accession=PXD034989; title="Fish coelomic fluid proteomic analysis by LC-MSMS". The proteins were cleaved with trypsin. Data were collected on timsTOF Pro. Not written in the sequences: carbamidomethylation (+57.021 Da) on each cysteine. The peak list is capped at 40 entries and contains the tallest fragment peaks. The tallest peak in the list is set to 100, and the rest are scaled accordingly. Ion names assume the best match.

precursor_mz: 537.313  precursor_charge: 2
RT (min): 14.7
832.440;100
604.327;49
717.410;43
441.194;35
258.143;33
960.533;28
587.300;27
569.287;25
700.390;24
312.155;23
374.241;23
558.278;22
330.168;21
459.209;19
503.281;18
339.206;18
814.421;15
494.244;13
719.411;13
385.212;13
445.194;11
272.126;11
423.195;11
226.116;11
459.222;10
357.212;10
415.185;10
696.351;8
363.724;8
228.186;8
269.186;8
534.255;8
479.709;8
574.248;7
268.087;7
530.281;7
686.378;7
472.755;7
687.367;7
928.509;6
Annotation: y(3) +VQK 374.241, y(4) +E 503.281, y(5) +T 604.327, y(6) +L 717.410, y(7) +D 832.440, y(8) +K 960.533, b(3) +LKD 357.212, b(6) +LTE 700.390, y(2)-NH3 258.143, y(5)-NH3 587.300, y(7)-H2O 814.421, int. DLTE 459.209
Best candidate: LKDLTEVQK
Assignment confidence: secure
Mods: none | Calculated mass: 1072.6128 Da | Share of listed intensity explained: 53% | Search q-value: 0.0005 | Order not shown by the fragments: V7-K9